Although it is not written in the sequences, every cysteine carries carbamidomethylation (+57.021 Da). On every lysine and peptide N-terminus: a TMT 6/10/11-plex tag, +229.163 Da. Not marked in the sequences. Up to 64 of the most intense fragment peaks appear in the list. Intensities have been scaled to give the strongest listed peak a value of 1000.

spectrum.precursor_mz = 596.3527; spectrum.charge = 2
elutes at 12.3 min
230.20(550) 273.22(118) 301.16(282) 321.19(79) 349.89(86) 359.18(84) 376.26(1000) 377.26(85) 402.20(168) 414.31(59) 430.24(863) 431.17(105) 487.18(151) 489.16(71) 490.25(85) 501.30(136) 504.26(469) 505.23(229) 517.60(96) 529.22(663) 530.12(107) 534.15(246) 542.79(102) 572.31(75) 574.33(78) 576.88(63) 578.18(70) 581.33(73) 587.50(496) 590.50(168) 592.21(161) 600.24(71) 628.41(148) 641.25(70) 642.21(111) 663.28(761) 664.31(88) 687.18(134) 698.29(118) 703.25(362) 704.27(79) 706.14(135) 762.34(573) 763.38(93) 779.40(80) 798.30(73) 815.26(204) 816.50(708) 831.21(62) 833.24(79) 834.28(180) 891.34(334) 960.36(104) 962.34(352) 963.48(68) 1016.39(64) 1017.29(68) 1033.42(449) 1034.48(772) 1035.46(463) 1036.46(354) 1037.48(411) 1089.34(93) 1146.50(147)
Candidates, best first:
1. AEVASEK: 99%
Modified residues: only the fixed ones | Calculated mass: 1190.6912 Da | Precursor error: -0.3 ppm | Matched intensity: 47% | Cleavages seen: 6 of 6 | Source protein: A-kinase anchor protein 12 (AKAP12, Q02952) | Residues: 343-349 | Neutral mass: 1190.691 Da | Residues whose order the peaks leave open: none
Identified fragments: 273.22 = a(1) | 301.16 = b(1) | 359.18 = y(1)-NH3 | 376.26 = y(1) | 377.26 = y(1) iso1 | 402.20 = a(2) | 430.24 = b(2) | 431.17 = b(2) iso1 | 487.18 = y(2)-H2O | 501.30 = a(3) | 505.23 = y(2) | 529.22 = b(3) | 530.12 = b(3) iso1 | 572.31 = a(4) | 574.33 = y(3)-H2O | 587.50 = precursor-H2O++ | 592.21 = y(3) | 600.24 = b(4) | 663.28 = y(4) | 664.31 = y(4) iso1 | 687.18 = b(5) | 762.34 = y(5) | 763.38 = y(5) iso1 | 798.30 = b(6)-H2O | 891.34 = y(6)

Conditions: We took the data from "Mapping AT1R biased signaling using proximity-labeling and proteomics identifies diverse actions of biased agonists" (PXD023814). Taxon: Homo sapiens. Sample conditions: material: cells (streptavidin-enriched proximity-labeled proteins); genotype: doxycycline-inducible AT1R-APEX overexpression; extract: biotin-streptavidin enrichment; method: TMT multiplexed labeling, Orbitrap. The proteins underwent trypsin digestion. Fragmentation technique: CID. Low-resolution MS/MS; allow 0.5 m/z on fragment masses.